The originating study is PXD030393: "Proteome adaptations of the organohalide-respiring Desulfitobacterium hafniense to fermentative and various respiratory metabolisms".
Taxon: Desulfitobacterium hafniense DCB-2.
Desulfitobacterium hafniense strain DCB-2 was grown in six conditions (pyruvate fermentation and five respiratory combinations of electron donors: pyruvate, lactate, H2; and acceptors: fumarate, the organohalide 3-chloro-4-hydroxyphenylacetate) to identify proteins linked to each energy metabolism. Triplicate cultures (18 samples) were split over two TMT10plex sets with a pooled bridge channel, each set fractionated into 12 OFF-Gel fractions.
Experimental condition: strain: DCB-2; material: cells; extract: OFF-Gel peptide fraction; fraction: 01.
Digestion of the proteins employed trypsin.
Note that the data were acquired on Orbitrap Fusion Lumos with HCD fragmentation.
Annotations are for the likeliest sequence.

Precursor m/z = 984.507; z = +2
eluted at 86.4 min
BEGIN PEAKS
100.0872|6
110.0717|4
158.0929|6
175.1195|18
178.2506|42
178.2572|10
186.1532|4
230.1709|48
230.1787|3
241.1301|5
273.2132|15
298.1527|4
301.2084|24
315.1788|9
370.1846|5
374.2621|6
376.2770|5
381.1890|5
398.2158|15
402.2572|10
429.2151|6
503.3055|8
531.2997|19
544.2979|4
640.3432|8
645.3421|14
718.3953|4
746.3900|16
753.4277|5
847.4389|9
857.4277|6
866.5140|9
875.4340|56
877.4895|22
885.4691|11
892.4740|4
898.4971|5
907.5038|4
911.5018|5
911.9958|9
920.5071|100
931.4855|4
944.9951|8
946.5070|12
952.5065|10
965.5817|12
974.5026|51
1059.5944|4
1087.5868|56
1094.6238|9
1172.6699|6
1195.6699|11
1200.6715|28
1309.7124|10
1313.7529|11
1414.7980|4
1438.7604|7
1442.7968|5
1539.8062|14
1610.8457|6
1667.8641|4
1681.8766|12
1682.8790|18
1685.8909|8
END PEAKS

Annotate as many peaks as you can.
175.1195  y(1)
301.2084  b(1)
402.2572  b(2)
531.2997  b(3)
645.3421  b(4)
746.3900  b(5)
875.4340  b(6)
974.5026  b(7)
1087.5868  b(8)
1200.6715  b(9)
1313.7529  b(10)
1442.7968  b(11)
158.0929  y(1)-NH3
315.1788  y(3)-CH4SO
857.4277  b(6)-H2O
273.2132  a(1)
374.2621  a(2)
503.3055  a(3)
718.3953  a(5)
847.4389  a(6)
946.5070  a(7)
1059.5944  a(8)
1172.6699  a(9)
1414.7980  a(11)
952.5065  precursor-CH4SO²⁺
230.1709  tag ion

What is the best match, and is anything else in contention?
[+229.1629]-ATENTEVLILEM[+15.9949]GM[+15.9949]R [near certain, 99%]

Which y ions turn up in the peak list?
y1.

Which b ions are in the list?
b1, b2, b3, b4, b5, b6, b7, b8, b9, b10 and b11.